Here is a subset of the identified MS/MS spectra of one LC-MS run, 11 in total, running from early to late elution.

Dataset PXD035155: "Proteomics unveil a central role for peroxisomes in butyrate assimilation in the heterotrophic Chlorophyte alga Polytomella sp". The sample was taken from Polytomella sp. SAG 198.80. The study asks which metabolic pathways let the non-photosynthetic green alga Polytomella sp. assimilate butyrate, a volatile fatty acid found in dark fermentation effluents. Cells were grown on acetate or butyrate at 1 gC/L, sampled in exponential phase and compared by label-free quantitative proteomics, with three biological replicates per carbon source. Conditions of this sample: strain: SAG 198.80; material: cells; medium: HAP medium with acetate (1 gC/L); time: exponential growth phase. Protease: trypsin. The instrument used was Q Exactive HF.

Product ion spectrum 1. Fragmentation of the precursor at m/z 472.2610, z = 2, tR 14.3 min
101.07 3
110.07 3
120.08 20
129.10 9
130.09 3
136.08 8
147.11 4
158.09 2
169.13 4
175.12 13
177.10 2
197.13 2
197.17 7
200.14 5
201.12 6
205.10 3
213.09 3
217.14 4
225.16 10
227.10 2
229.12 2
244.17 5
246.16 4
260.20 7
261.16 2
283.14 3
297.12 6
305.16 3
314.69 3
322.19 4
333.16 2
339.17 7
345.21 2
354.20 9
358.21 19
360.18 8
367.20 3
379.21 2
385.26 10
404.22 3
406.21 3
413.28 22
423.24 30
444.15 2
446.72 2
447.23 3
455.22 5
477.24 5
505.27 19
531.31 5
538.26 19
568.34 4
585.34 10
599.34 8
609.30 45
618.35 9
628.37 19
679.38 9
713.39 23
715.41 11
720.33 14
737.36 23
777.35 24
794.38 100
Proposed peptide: LDPITASAR
Probability correct: 90%
Mods: none
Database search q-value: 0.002
Observed mass: 942.507 Da
Fragment annotation: 158.09: y1-NH3 | 175.12: y1 | 201.12: a2 | 229.12: b2 | 246.16: y2 | 358.21: y7 2+ | 404.22: y4 | 505.27: y5 | 618.35: y6 | 715.41: y7

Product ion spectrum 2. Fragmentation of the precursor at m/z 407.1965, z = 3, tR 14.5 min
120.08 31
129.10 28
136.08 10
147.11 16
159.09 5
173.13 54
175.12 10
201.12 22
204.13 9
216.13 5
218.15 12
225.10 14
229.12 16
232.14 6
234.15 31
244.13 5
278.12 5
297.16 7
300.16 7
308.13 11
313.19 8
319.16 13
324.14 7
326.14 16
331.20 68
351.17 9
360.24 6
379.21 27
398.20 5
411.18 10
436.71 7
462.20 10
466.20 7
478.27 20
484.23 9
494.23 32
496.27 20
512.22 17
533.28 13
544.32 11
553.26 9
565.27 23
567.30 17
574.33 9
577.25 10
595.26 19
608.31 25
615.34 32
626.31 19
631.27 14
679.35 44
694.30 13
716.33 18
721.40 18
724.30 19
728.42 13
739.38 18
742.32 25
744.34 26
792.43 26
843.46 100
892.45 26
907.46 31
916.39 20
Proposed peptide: TSHWTEFPSK
Probability correct: 99%
Mods: none
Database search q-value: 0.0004
Observed mass: 1218.568 Da
Fragment annotation: 120.08: immonium F | 129.10: y1-H2O | 147.11: y1 | 159.09: immonium W | 216.13: y2-H2O | 234.15: y2 | 308.13: b3-H2O | 313.19: y3-H2O | 326.14: b3 | 331.20: y3 | 411.18: internal-SHW | 478.27: y4 | 512.22: b4 | 595.26: b5-H2O | 724.30: b6-H2O | 742.32: b6

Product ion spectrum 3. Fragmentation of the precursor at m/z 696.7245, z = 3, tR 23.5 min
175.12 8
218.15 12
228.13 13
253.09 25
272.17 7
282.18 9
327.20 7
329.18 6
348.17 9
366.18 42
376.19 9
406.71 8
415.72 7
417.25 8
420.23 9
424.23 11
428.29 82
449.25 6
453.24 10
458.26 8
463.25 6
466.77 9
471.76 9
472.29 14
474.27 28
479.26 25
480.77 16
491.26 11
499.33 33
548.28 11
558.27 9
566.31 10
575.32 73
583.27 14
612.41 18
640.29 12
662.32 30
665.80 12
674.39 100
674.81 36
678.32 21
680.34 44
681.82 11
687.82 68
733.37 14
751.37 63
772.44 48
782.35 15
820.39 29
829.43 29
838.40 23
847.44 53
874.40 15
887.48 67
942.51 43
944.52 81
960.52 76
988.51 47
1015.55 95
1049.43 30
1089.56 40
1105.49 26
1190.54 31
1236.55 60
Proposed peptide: EKHPNLQIIAGNVVTGAQAK
Probability correct: 99%
Mods: none
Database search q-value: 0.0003
Observed mass: 2087.152 Da
Fragment annotation: 218.15: y2 | 329.18: y3-NH3 | 417.25: y4 | 424.23: b7 2+ | 453.24: internal-PNLQ | 471.76: b8-H2O 2+ | 474.27: y5 | 480.77: b8 2+ | 575.32: y6 | 674.39: y7 | 829.43: b7-H2O | 847.44: b7 | 942.51: b8-H2O | 944.52: y10 | 960.52: b8 | 1015.55: y11

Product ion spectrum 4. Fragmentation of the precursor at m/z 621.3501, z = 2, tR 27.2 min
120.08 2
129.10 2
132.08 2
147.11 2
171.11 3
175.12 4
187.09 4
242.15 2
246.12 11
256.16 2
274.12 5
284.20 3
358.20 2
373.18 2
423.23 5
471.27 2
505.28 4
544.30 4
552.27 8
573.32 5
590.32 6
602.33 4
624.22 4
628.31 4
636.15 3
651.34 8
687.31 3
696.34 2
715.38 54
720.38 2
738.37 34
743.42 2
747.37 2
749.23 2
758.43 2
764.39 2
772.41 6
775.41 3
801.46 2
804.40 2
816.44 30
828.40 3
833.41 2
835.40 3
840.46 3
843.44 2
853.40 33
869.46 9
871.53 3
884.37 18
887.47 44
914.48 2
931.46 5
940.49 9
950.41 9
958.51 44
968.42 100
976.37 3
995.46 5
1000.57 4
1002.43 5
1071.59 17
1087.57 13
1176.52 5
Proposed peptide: VALAATPFQAPR
Probability correct: 99%
Mods: none
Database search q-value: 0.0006
Observed mass: 1240.686 Da
Fragment annotation: 120.08: immonium F | 171.11: b2 | 175.12: y1 | 256.16: internal-ALA | 284.20: b3 | 358.20: y6 2+ | 373.18: internal-PFQ | 471.27: y4 | 715.38: y6 | 816.44: y7 | 869.46: y8-H2O | 887.47: y8 | 940.49: y9-H2O | 958.51: y9 | 1071.59: y10

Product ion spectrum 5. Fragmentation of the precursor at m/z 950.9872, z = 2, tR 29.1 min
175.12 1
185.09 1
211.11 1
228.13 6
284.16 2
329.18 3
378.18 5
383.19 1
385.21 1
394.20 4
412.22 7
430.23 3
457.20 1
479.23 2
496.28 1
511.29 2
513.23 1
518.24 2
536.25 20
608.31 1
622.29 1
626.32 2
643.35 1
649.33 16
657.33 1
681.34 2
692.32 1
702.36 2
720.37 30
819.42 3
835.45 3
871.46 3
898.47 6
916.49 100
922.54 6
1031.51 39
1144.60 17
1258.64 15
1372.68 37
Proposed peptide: VQTTVNNLDPVALGTC(cam)AK
Probability correct: 99%
Mods: carbamidomethylation on C16
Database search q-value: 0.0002
Observed mass: 1899.960 Da
Fragment annotation: 211.11: b2-NH3 | 228.13: b2 | 329.18: b3 | 378.18: y3 | 383.19: internal-DPVA | 412.22: b4-H2O | 430.23: b4 | 457.20: internal-NNLD | 479.23: y4 | 511.29: b5-H2O | 518.24: y5-H2O | 536.25: y5 | 626.32: b6-NH3 | 649.33: y6 | 702.36: y7-H2O | 720.37: y7 | 898.47: y9-H2O | 916.49: y9 | 1031.51: y10 | 1144.60: y11 | 1258.64: y12 | 1372.68: y13

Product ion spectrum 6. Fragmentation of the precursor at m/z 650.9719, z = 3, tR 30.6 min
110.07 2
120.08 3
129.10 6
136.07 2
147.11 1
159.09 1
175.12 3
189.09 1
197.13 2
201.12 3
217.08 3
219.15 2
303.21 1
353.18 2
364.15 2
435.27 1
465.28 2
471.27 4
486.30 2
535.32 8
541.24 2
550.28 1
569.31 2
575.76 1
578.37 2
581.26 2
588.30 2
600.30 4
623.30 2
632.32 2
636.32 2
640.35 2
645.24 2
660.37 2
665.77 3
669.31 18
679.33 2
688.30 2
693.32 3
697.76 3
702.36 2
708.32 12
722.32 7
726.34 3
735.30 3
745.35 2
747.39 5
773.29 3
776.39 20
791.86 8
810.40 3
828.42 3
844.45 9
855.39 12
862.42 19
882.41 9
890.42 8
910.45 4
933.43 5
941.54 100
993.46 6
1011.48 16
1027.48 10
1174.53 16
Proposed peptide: SEFVGGTVYGVWPQHC(cam)K
Probability correct: 90%
Mods: carbamidomethylation on C16
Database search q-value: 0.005
Observed mass: 1949.894 Da
Fragment annotation: 110.07: immonium H | 120.08: immonium F | 129.10: y1-H2O | 136.07: immonium Y | 147.11: y1 | 159.09: immonium W | 189.09: a2 | 217.08: b2 | 364.15: b3 | 669.31: y5 | 855.39: y6 | 1011.48: y8 | 1174.53: y9

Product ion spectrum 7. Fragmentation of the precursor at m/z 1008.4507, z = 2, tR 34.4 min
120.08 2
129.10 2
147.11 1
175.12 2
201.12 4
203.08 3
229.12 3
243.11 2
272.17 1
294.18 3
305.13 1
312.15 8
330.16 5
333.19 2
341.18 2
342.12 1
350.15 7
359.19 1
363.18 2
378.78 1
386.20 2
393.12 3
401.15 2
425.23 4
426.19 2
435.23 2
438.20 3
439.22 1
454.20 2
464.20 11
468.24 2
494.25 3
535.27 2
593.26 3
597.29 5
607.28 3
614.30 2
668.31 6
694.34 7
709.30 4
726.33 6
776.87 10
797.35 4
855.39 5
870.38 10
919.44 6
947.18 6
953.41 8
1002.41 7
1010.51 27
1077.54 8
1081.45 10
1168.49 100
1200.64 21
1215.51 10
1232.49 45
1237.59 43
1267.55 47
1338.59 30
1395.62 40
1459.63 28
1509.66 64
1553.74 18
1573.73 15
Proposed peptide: DLTLNGAVSQM(ox)YNEMASR
Probability correct: 98%
Mods: oxidation on M11
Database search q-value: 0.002
Observed mass: 2014.887 Da
Fragment annotation: 175.12: y1 | 201.12: a2 | 229.12: b2 | 312.15: b3-H2O | 330.16: b3 | 333.19: y3 | 425.23: b4-H2O | 593.26: y5 | 597.29: b6-NH3 | 614.30: b6 | 668.31: b7-NH3 | 870.38: y7 | 953.41: y8-CH4SO | 1168.49: y10-CH4SO | 1232.49: y10 | 1395.62: y13-CH4SO | 1459.63: y13 | 1509.66: y14-CH4SO

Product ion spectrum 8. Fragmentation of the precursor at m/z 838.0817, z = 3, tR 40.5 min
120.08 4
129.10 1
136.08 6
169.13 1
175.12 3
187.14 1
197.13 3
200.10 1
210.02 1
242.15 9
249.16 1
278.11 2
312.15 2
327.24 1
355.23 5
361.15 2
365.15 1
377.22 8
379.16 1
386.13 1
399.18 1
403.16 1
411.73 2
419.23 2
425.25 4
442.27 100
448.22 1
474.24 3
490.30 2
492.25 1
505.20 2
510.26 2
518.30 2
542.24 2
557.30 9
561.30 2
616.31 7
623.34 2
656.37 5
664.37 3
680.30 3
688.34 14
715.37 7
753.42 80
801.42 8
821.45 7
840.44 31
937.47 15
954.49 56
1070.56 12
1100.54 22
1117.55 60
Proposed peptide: AAVLYNTISGSNGFYNSPVDPAVR
Probability correct: 90%
Mods: none
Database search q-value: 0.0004
Observed mass: 2511.223 Da
Fragment annotation: 120.08: immonium F | 136.08: immonium Y | 169.13: internal-PV-CO | 175.12: y1 | 197.13: internal-PV | 242.15: b3 | 278.11: internal-YN | 312.15: internal-PVD | 327.24: a4 | 355.23: b4 | 361.15: internal-YNT-H2O | 365.15: internal-YNS | 377.22: y7 2+ | 379.16: internal-YNT | 399.18: internal-SPVD | 411.73: y8-H2O 2+ | 425.25: y4-NH3 | 442.27: y4 | 490.30: a5 | 518.30: b5 | 557.30: y5 | 656.37: y6 | 715.37: b7-H2O | 753.42: y7 | 840.44: y8 | 937.47: y9-NH3 | 954.49: y9 | 1100.54: y10-NH3 | 1117.55: y10

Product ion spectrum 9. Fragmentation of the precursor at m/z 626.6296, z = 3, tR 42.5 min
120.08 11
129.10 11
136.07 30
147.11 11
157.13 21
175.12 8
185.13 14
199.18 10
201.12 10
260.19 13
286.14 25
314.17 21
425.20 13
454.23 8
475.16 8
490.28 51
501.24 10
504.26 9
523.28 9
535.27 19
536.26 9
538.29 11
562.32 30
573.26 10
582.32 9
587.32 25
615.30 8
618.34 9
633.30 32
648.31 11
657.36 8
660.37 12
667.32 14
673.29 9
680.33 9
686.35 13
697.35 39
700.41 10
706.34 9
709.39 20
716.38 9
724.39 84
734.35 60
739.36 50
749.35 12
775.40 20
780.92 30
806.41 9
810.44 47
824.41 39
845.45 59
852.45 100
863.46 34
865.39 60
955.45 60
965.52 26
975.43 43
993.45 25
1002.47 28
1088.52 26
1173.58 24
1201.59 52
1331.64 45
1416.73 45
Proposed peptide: STGISLYYQMTEEDLK
Probability correct: 90%
Mods: none
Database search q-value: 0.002
Observed mass: 1876.867 Da
Fragment annotation: 129.10: y1-H2O | 136.07: immonium Y | 147.11: y1 | 260.19: y2 | 504.26: y4 | 615.30: y5-H2O | 633.30: y5 | 734.35: y6 | 865.39: y7 | 975.43: y8-H2O | 993.45: y8
Probable second peptide in the scan: GDLIIAELYDK (2+), giving 286.14: b3 | 425.20: y3 | 538.29: y4 | 667.32: y5

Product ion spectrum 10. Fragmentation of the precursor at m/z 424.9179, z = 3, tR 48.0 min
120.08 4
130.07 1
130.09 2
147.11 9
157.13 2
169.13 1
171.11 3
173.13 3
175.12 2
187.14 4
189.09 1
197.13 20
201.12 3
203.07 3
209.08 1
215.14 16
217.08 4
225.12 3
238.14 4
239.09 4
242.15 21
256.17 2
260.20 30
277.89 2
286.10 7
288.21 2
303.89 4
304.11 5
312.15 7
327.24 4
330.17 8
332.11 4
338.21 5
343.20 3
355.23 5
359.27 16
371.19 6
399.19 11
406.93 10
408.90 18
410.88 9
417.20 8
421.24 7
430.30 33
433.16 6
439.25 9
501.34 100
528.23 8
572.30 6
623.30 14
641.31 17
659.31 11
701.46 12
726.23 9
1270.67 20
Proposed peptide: EILTDSIAAVLK
Probability correct: 99%
Mods: none
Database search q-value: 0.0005
Observed mass: 1271.732 Da
Fragment annotation: 130.09: y1-NH3 | 147.11: y1 | 171.11: internal-AV | 173.13: internal-SI-CO | 189.09: internal-TD-CO | 201.12: internal-SI | 203.07: internal-DS | 215.14: a2 | 217.08: internal-TD | 225.12: b2-H2O | 242.15: internal-AAV | 256.17: internal-IAA | 260.20: y2 | 286.10: internal-TDS-H2O | 304.11: internal-TDS | 312.15: internal-LTD-H2O | 330.17: internal-LTD | 338.21: b3-H2O | 343.20: internal-SIAA | 355.23: internal-IAAV | 359.27: y3 | 417.20: internal-LTDS | 430.30: y4 | 439.25: b4-H2O | 501.34: y5 | 641.31: b6-H2O | 701.46: y7

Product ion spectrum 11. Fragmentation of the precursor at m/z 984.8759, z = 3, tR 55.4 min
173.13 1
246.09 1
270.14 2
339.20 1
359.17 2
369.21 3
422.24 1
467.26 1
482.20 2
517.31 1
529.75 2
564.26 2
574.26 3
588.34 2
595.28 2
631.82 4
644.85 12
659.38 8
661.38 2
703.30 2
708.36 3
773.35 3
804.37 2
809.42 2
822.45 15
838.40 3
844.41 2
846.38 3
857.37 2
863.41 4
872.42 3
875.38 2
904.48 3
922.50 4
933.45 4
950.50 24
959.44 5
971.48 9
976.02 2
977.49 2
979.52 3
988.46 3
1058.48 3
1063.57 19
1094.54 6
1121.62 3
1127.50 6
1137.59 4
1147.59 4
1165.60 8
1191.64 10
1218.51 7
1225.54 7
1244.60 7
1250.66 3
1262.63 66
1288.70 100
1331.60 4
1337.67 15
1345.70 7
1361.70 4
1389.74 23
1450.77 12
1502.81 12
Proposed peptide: SISVLGSVIGAHSEILTPGALQYAATLQR
Probability correct: 90%
Mods: none
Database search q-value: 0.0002
Observed mass: 2951.606 Da
Fragment annotation: 173.13: a2 | 270.14: b3-H2O | 339.20: internal-PGAL | 369.21: b4-H2O | 467.26: internal-PGALQ | 517.31: y4 | 588.34: y5 | 644.85: y12 2+ | 659.38: y6 | 822.45: y7 | 950.50: y8 | 976.02: y18-H2O 2+ | 1063.57: y9 | 1121.62: b12 | 1191.64: y11 | 1288.70: y12 | 1389.74: y13 | 1450.77: b15 | 1502.81: y14